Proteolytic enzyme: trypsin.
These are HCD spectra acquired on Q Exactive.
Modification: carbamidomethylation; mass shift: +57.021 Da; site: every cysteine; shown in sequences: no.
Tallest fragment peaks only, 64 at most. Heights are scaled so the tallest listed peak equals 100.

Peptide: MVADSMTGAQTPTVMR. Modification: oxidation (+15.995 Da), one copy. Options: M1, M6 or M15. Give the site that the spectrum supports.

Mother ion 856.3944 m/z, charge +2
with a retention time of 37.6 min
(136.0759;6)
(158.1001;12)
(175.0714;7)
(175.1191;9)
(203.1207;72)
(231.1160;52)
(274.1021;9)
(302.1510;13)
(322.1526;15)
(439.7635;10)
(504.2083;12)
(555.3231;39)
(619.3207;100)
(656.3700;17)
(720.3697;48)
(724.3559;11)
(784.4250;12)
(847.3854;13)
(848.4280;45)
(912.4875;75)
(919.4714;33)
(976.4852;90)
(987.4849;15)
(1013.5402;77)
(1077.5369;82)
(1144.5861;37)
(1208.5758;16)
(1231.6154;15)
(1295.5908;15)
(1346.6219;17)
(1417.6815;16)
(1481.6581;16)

On the basis of y5 at 619.3207, y9 at 976.4852 and y10 at 1077.5369, the site that fits is M15, not M6. ion(s): y5 at 619.3207, y9 at 976.4852 and y10 at 1077.5369 | fits: M15 | does not fit: M1. The answer is M15, corresponding to MVADSMTGAQTPTVM[+15.9949]R.

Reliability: 0.99
Peak labels:
619.3207	y5
976.4852	y9
1077.5369	y10
1013.5402	y10-64
912.4875	y9-64
203.1207	a2
231.1160	b2
720.3697	y6
848.4280	y7
555.3231	y5-64
919.4714	y8
656.3700	y6-64
1481.6581	y14
1208.5758	y11
1295.5908	y12
322.1526	y2
1231.6154	y12-64
302.1510	b3
847.3854	parent-18^2+
784.4250	y7-64
504.2083	b5
274.1021	ADS internal
175.1191	y1